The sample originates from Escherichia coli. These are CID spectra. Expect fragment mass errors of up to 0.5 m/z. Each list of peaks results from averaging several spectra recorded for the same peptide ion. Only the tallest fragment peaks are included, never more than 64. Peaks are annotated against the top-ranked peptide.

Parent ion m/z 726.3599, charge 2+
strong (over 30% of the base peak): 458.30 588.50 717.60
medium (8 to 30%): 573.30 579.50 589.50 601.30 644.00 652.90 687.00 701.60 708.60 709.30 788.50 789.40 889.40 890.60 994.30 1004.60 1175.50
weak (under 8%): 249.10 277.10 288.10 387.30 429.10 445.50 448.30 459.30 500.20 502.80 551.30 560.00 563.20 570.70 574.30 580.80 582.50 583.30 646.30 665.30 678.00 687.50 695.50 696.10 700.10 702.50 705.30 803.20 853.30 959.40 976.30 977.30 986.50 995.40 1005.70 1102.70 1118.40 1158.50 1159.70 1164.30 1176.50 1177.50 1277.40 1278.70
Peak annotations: 288.10 [y2 +LR], 387.30 [y3 +V], 458.30 [y4 +A], 573.30 [y5 +D], 701.60 [y6 +K], 788.50 [y7 +S], 889.40 [y8 +T], 1004.60 [y9 +D], 502.80 [y9^2+], 560.00 [y10^2+ +N], 1175.50 [y11 +G], 588.50 [y11^2+], 652.90 [y12^2+ +E], 277.10 [b2 +FE], 448.30 [b4 +GN], 563.20 [b5 +D], 994.30 [b9], 1164.30 [b11 +AV], 1277.40 [b12 +L], 986.50 [y9-H2O], 1158.50 [y11-NH3], 579.50 [y11-H2O^2+], 644.00 [y12-H2O^2+], 646.30 [b6-H2O], 976.30 [b9-H2O], 249.10 [a2], 717.60 [parent-H2O^2+], 459.30 [y4 isotope], 574.30 [y5 isotope], 702.50 [y6 isotope], 789.40 [y7 isotope], 890.60 [y8 isotope], 995.40 [b9 isotope], 1005.70 [y9 isotope], 1159.70 [y11-NH3 isotope], 1176.50 [y11 isotope]
Suggested sequence: FEGNDTSKDAVLR
P(correct): 99%
Modifications: none; Elemental formula: C61H98N18O23; Calculated mass: 1450.7052 Da; Share of listed intensity explained: 73%; Backbone bonds with an ion: 12 of 12; Protein's organism: Escherichia coli